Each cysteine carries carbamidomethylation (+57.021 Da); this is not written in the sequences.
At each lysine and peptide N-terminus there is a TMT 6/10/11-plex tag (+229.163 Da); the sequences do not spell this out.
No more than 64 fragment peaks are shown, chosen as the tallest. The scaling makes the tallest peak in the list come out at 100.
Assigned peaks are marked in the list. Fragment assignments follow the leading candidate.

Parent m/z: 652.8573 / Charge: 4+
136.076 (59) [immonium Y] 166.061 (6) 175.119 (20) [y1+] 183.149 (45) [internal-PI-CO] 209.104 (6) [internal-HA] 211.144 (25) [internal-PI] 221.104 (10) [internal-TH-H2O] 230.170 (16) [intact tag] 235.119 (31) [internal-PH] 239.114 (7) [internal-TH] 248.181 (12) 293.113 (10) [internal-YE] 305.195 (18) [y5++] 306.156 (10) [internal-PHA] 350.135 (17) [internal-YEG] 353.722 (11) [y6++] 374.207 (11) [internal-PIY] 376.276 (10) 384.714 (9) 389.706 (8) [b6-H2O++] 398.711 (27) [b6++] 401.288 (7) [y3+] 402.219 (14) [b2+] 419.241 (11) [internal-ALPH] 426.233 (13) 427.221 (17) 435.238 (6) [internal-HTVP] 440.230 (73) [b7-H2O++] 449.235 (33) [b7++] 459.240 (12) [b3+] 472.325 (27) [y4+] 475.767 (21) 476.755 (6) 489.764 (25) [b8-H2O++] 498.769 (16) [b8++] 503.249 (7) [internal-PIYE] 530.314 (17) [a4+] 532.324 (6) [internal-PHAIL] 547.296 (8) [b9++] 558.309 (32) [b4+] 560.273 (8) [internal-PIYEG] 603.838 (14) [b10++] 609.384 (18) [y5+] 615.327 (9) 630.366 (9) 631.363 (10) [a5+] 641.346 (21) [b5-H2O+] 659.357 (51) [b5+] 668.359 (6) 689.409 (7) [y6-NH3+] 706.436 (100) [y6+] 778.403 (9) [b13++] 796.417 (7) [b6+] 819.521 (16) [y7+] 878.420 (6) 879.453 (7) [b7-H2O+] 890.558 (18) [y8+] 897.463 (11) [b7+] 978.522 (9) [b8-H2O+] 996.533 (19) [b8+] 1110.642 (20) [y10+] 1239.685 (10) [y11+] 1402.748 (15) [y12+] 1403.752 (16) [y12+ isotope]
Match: GDGVTHTVPIYEGYALPHAILR
Reliability: 99%
Modifications: only the fixed ones
Chemical formula: C117[13C]4H187N30[15N]O33
Theoretical neutral mass: 2607.4012 Da
Intensity explained: 89%
Cleavages seen: 19 of 21
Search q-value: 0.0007
Measured neutral mass: 2607.400 Da
Cleavage: one end was not made by the enzyme
Residues the ladder does not order: G1-D2

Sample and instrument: The material is from Homo sapiens. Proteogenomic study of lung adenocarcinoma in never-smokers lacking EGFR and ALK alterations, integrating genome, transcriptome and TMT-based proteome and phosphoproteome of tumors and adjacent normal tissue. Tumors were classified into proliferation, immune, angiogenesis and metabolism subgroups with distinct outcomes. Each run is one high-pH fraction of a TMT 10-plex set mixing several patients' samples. Cleavage enzyme: trypsin. Spectra were recorded on Q Exactive using HCD fragmentation.